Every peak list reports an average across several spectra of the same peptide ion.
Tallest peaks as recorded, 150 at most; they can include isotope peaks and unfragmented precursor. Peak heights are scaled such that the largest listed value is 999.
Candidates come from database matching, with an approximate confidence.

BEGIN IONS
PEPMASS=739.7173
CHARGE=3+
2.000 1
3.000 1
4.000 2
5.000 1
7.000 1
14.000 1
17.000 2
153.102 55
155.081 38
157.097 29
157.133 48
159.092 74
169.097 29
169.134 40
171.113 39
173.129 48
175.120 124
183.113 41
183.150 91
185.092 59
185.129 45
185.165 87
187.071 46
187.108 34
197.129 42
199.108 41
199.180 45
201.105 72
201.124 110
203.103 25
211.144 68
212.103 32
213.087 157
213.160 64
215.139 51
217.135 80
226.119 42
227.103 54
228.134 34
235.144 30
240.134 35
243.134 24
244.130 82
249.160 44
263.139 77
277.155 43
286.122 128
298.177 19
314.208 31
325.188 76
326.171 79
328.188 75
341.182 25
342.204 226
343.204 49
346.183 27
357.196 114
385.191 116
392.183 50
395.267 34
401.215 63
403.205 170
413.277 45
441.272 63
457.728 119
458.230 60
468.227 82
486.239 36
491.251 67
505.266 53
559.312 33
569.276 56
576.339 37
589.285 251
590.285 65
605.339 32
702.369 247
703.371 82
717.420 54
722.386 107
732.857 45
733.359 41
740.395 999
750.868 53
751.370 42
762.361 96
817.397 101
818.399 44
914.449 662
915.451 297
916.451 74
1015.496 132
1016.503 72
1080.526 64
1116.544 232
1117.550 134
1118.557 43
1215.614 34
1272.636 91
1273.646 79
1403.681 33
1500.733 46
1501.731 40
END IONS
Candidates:
1. LDLVYLPMGVTTPDIWGGNR (99%)
Modifications: none
Formula: C101H157N25O29S
Calculated mass: 2216.1300 Da
From protein: Quinoprotein glucose dehydrogenase (gcd, P15877)
Residues: 413-432
Species: Escherichia coli
Order not fixed by the main ion series: L1-L3, Y5-L6, G18-N19
Matched peaks:
| m/z | ion |
|---|---|
| 914.449 | y8 |
| 915.451 | y8+i |
| 589.285 | y5 |
| 702.369 | y6 |
| 1116.544 | y10 |
| 342.204 | b3 |
| 403.205 | y4 |
| 213.087 | internal PD |
| 1117.550 | y10+i |
| 1015.496 | y9 |
| 286.122 | internal PMG |
| 175.120 | y1 |
| 457.728 | y8(2+) |
| 385.191 | y4-18 |
| 357.196 | internal IWG |
| 201.124 | a2 |
| 817.397 | y7 |
| 1272.636 | y12 |
| 183.150 | internal LP-28 |
| 185.165 | internal LV-28 |
| 703.371 | y6+i |
| 1273.646 | y12+i |
| 326.171 | internal PDI |
| 263.139 | internal VY |
| 328.188 | internal DLV |
| 916.451 | y8+2i |
| 159.092 | Imm-W |
| 1016.503 | y9+i |
| 211.144 | internal LP |
| 491.251 | internal DLVY |
| 590.285 | y5+i |
| 213.160 | internal LV |
| 441.272 | b4 |
| 458.230 | y8(2+)+i |
| 185.092 | internal PD-28 |
| 569.276 | internal PDIWG |
| 717.420 | b6 |
| 750.868 | y14(2+) |
| 343.204 | b3+i |
| 1500.733 | y14 |
| 413.277 | a4 |
| 818.399 | y7+i |
| 249.160 | internal YL-28 |
| 1118.557 | y10+2i |
| 277.155 | internal YL |
| 751.370 | y14(2+)+i |
| 199.108 | internal TP |
| 1501.731 | y14+i |
| 171.113 | internal TP-28 |
| 486.239 | internal PMGVT |
| 1215.614 | y11 |
| 1403.681 | y13 |
| 314.208 | a3 |
| 235.144 | internal VY-28 |
| 157.097 | internal GV |
| 346.183 | y3 |
| 203.103 | internal TT |

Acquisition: The analysed material came from Escherichia coli. Frag. method: HCD.